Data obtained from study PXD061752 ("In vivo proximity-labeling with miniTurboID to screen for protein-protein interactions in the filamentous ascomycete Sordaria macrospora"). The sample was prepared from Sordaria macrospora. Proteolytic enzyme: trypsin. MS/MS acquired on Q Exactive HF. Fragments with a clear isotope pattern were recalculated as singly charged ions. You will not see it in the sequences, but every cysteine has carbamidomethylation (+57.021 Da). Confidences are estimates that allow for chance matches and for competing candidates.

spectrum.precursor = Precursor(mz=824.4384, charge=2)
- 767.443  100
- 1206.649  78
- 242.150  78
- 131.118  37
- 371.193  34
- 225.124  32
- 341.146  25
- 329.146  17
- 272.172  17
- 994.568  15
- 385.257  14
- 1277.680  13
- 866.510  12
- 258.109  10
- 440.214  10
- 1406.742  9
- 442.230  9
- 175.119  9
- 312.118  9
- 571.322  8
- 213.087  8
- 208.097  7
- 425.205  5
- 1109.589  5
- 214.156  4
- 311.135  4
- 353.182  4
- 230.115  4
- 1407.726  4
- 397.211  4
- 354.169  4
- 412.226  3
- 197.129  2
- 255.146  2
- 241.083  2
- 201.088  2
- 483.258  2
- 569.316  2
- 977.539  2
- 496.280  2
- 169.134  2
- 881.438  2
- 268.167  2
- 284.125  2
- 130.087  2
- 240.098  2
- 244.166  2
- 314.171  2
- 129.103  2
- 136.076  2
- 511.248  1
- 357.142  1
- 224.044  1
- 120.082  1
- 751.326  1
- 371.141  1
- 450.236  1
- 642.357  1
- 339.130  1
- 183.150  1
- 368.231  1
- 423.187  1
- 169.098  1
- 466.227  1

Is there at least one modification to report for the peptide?
Modifications to report: none.

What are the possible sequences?
LQEAPDQVPVGELPR [0.99]

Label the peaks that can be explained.
| m/z | ion |
|---|---|
| 169.10 | int(AP) |
| 169.13 | int(VP-CO) |
| 175.12 | y(1) |
| 197.13 | int(VP) |
| 201.09 | int(EA) |
| 213.09 | int(PD) |
| 214.16 | a(2) |
| 225.12 | b(2)-NH3 |
| 230.12 | int(QE-CO) |
| 240.10 | int(QE-H2O) |
| 242.15 | b(2) |
| 255.15 | y(2)-NH3 |
| 258.11 | int(QE) |
| 272.17 | y(2) |
| 284.13 | int(APD) |
| 311.14 | int(QEA-H2O) |
| 329.15 | int(QEA) |
| 341.15 | int(PDQ) |
| 353.18 | b(3)-H2O |
| 354.17 | b(3)-NH3 |
| 368.23 | y(3)-NH3 |
| 371.19 | b(3) |
| 385.26 | y(3) |
| 397.21 | int(GELP) |
| 425.21 | b(4)-NH3 |
| 440.21 | int(PDQV) |
| 442.23 | b(4) |
| 496.28 | int(PVGEL) |
| 571.32 | y(5) |
| 767.44 | y(7) |
| 866.51 | y(8) |
| 881.44 | b(8) |
| 977.54 | y(9)-NH3 |
| 994.57 | y(9) |
| 1109.59 | y(10) |
| 1206.65 | y(11) |
| 1277.68 | y(12) |
| 1406.74 | y(13) |

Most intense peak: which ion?
The ion at m/z 767.443 is y(7), corresponding to the last 7 residues (PVGELPR), charge 1+.

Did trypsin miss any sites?
No site was missed.

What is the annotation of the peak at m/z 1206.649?
The ion observed at m/z 1206.649 is y(11). It represents the last 11 residues (PDQVPVGELPR), charge 1+.